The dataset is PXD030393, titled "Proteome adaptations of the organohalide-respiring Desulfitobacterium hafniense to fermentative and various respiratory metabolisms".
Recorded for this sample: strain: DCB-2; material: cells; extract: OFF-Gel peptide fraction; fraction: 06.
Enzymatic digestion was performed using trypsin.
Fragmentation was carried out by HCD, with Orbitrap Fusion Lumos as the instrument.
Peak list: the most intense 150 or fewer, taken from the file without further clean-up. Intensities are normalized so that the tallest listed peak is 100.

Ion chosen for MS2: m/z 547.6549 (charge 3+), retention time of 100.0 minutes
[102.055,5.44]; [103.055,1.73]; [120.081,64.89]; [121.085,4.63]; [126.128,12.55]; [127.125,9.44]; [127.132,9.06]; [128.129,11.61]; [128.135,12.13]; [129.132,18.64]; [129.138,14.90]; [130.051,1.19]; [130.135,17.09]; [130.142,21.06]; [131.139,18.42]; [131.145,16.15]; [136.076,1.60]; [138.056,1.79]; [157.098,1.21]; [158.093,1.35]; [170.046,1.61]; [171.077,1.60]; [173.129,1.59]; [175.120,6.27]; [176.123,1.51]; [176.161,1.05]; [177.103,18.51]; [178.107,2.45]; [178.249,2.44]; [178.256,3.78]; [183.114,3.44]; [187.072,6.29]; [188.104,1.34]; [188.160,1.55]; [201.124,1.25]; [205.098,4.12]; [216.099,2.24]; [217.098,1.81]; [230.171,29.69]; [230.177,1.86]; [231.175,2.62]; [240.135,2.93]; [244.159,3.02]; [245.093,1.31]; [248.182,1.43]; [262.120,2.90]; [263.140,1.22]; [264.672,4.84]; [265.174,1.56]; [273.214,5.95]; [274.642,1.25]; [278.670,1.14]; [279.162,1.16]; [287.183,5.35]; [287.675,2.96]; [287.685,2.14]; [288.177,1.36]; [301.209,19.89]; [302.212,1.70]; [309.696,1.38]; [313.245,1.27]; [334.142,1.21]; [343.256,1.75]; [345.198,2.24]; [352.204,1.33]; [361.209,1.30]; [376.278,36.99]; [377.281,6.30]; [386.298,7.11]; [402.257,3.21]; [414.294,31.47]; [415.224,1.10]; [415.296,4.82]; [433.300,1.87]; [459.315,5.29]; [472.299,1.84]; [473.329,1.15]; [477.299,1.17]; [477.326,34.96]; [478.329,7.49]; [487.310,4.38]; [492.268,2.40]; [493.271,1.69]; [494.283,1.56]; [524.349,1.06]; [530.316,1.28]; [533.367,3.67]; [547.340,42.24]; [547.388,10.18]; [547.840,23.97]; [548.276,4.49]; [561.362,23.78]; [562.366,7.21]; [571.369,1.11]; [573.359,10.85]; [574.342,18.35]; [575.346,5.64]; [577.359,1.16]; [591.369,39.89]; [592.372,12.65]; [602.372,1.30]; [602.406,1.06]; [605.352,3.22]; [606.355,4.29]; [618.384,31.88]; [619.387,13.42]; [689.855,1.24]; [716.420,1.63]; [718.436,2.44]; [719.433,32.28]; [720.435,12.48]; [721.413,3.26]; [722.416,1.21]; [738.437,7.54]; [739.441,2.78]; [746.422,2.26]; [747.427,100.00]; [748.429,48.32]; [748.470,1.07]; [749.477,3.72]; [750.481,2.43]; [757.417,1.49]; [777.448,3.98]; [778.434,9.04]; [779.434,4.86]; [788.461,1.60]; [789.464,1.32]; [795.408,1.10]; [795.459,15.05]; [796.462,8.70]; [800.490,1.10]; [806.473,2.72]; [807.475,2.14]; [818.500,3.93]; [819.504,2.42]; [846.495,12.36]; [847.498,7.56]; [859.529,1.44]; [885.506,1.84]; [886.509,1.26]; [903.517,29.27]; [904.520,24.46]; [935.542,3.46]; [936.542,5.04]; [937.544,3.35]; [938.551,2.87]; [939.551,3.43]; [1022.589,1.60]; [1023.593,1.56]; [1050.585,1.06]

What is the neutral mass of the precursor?
Multiplying (m/z − 1.00728) by 3 gives a neutral mass of 1639.943 Da.

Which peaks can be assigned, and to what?
y1 +K[TMT6plex] at 376.278, y2 +T at 477.326, y3 +N at 591.369, y4 +F at 738.437, y5 +G at 795.459, b1 +[TMT6plex]-A at 301.209, b2 +I at 414.294, b3 +F at 561.362, b4 +G at 618.384, b5 +E at 747.427, b6 +V at 846.495, b7 +G at 903.517, b8 +F at 1050.585, y2-H2O at 459.315, y3-H2O at 573.359, y3-NH3 at 574.342, y3-H2O²⁺ at 287.183, y3-NH3²⁺ at 287.675, y4-NH3 at 721.413, y4-NH3²⁺ at 361.209, y5-H2O at 777.448, y5-NH3 at 778.434, b7-H2O at 885.506, a1 at 273.214, a2 at 386.298, a3 at 533.367, a5 at 719.433, a6 at 818.500, a8 at 1022.589, internal VG at 157.098, internal FG-CO at 177.103, internal GE at 187.072, internal NT-CO at 188.104, internal FG at 205.098, internal NT at 216.099, internal FN at 262.120, internal FGE at 334.142, immonium E at 102.055, immonium F at 120.081, cleaved tag at 230.171, reporter at 126.128, reporter at 127.125, reporter at 127.132, reporter at 128.129, reporter at 128.135, reporter at 129.132, reporter at 129.138, reporter at 130.135, reporter at 130.142, reporter at 131.139, reporter at 131.145, immonium F+i at 121.085, internal FG-CO+i at 178.107, cleaved tag+i at 231.175, y3-H2O²⁺+i at 287.685, y3-NH3²⁺+i at 288.177, b1+i at 302.212, y1+i at 377.281, b2+i at 415.296, y2+i at 478.329, b3+i at 562.366, y3-NH3+i at 575.346, y3+i at 592.372, b4+i at 619.387, a5+i at 720.435, y4-NH3+i at 722.416, y4+i at 739.441, b5+i at 748.429, y5-NH3+i at 779.434, y5+i at 796.462, a6+i at 819.504, b6+i at 847.498, b7-H2O+i at 886.509, b7+i at 904.520, a8+i at 1023.593

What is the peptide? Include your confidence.
  [TMT6plex]-AIFGEVGFNTK[TMT6plex] - very strong

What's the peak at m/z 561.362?
It is b3 at m/z 561.362: the first 3 residues (AIF), charge 1+.

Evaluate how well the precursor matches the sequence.
Theory gives m/z 547.6519; the error is then +5.4 ppm.

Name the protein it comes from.
Periplasmic solute binding protein (Dhaf_2998, B8FYU8), residues 271 to 281.

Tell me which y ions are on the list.
y1, y2, y3, y4 and y5.